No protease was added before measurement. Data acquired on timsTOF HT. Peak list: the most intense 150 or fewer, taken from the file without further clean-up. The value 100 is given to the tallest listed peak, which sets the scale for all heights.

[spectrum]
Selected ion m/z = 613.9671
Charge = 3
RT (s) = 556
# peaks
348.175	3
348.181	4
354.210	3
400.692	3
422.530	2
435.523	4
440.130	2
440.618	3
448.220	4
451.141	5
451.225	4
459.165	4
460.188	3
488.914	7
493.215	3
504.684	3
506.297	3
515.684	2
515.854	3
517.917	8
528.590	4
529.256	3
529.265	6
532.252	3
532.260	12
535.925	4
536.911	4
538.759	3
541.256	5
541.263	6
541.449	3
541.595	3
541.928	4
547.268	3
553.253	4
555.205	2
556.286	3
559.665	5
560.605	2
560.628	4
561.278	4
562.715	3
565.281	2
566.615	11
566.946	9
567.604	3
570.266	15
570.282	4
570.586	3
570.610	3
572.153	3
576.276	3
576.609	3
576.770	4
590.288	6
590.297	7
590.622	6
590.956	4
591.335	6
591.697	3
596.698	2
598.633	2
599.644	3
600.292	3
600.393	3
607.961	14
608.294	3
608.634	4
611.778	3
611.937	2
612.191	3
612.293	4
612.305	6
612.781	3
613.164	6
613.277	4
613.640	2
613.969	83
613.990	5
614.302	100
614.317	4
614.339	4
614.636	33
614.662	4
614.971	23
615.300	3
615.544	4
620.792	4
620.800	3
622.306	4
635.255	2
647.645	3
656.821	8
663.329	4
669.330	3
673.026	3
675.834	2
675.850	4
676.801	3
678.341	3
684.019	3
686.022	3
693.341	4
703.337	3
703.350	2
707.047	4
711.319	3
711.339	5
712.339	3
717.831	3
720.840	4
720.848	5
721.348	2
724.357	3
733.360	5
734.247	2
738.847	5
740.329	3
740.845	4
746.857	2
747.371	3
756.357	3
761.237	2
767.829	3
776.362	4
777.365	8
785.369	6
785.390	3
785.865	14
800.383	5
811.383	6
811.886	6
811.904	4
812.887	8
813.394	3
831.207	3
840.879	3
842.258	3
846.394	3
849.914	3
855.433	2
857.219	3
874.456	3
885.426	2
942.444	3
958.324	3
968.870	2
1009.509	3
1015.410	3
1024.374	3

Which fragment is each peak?
348.175 is y3, 400.692 is b8++, 448.220 is y8-NH3++, 529.265 is b5, 547.268 is y10-H2O++, 556.286 is y10++, 590.288 is y16+++, 590.622 is y16+++ M+1, 590.956 is y16+++ M+2, 600.292 is b6, 607.961 is p-H2O+++, 608.294 is p-H2O+++ M+1, 612.293 is y11-NH3++, 612.305 is b12-NH3++, 613.969 is p+++, 614.302 is p+++ M+1, 614.636 is p+++ M+2, 614.971 is p+++ M+3, 620.800 is y11++, 669.330 is b13-H2O++, 678.341 is b13++, 711.339 is b7-H2O, 712.339 is b7-H2O M+1, 720.840 is y13++, 721.348 is y13++ M+1, 746.857 is b14++, 756.357 is y6, 776.362 is y14-H2O++, 785.369 is y14++, 800.383 is b8, 811.383 is b15++, 811.886 is b15++ M+1, 840.879 is y15-NH3++, 846.394 is b16-NH3++, 855.433 is y7

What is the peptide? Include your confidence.
  AAKEEAEAQGVRDHESL [firm]